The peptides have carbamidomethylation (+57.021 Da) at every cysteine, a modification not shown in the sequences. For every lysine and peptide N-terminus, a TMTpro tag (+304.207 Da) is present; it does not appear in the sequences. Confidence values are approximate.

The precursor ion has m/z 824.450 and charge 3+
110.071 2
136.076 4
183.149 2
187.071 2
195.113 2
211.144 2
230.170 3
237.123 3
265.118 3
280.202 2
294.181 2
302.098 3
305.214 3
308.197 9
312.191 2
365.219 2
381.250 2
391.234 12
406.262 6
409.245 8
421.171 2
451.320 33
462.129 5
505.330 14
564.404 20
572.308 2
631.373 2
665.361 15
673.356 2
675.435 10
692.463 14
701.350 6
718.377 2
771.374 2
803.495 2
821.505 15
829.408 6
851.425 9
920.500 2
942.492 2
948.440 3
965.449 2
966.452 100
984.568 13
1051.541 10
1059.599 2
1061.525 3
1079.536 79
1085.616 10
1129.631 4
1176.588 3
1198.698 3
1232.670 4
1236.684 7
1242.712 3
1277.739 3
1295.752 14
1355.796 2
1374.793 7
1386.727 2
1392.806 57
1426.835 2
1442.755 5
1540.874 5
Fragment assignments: {"451.320": "y1", "564.404": "y2", "692.463": "y3", "821.505": "y4", "984.568": "y5", "1085.616": "y6", "1198.698": "y7", "1295.752": "y8", "1392.806": "y9", "406.262": "b1", "505.330": "b2", "665.361": "b3", "851.425": "b5", "966.452": "b6", "1079.536": "b7", "1176.588": "b8", "1386.727": "b10", "675.435": "y3-NH3", "803.495": "y4-H2O", "1277.739": "y8-H2O", "1374.793": "y9-H2O", "948.440": "b6-H2O", "1061.525": "b7-H2O", "1051.541": "a7", "183.149": "internal LP-CO", "187.071": "internal GE", "195.113": "internal PP", "211.144": "internal LP", "237.123": "internal TY-CO", "265.118": "internal TY", "294.181": "internal PLT-H2O", "302.098": "internal GED", "308.197": "internal LPP", "312.191": "internal PLT", "409.245": "internal PPLT", "421.171": "internal YEQ", "462.129": "internal CGED", "572.308": "internal PPLTY", "701.350": "internal PPLTYE", "136.076": "Imm-Y", "305.214": "whole tag"}
Ranked matches: {"TVCGEDLPPLTYEQLK": "near certain, 99%"}
Modifications: only the fixed ones
Formula: C98[13C]14H181N21[15N]4O34S
Monoisotopic mass: 2470.3275 Da
Matched intensity: 87%
Bonds covered: 14 of 15
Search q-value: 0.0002
From protein: Lanosterol 14-alpha demethylase (Cyp51a1, Q64654)
Position in protein: 343-358
Neutral mass: 2470.328 Da
Order taken from the database: G4-E5

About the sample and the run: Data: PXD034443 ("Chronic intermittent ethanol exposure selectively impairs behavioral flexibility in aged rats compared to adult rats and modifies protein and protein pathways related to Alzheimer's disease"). Sample: Rattus norvegicus. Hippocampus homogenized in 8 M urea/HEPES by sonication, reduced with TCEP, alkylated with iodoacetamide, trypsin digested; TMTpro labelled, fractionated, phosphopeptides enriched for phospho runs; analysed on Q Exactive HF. Experimental condition: material: hippocampus; time: young adult (8 weeks old at start); tmt mix: ethanol gavage and water gavage rats; fraction: 22. The protease here was trypsin. Source instrument: Q Exactive HF.